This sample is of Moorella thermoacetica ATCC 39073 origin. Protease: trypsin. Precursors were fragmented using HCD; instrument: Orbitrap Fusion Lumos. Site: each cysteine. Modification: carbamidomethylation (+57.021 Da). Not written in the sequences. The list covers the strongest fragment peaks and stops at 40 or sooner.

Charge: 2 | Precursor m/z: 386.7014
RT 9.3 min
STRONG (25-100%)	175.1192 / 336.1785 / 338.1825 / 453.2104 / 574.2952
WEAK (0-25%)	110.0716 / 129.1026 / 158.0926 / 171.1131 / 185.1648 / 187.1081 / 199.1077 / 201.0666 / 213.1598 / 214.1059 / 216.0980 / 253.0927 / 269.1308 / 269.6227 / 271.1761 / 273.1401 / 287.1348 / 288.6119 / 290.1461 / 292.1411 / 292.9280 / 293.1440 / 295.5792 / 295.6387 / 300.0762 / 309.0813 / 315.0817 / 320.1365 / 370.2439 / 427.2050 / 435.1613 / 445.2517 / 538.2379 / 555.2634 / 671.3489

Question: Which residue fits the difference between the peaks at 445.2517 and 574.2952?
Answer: Gap of 129.0435 observed, consistent with residue mass 129.0426 for glutamate (E).

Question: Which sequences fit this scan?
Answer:
* TPEAQAR (almost certain, 99%)

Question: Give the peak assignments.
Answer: 158.0926 is y1-NH3, 171.1131 is a2, 175.1192 is y1, 199.1077 is b2, 336.1785 is y6 2+, 445.2517 is y4, 574.2952 is y5, 671.3489 is y6

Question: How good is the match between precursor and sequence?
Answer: Compared with the calculated m/z (386.7010), the error amounts to +0.9 ppm.

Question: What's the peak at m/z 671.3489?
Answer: Identity of m/z 671.3489: y6 - the last 6 residues (PEAQAR), charge 1+.

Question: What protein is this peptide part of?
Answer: ATP-dependent DNA helicase (Moth_2014, Q2RGX9), residues 501 to 507 (other genes whose proteins hold it: 2).

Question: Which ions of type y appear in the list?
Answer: y1, y4, y5 and y6.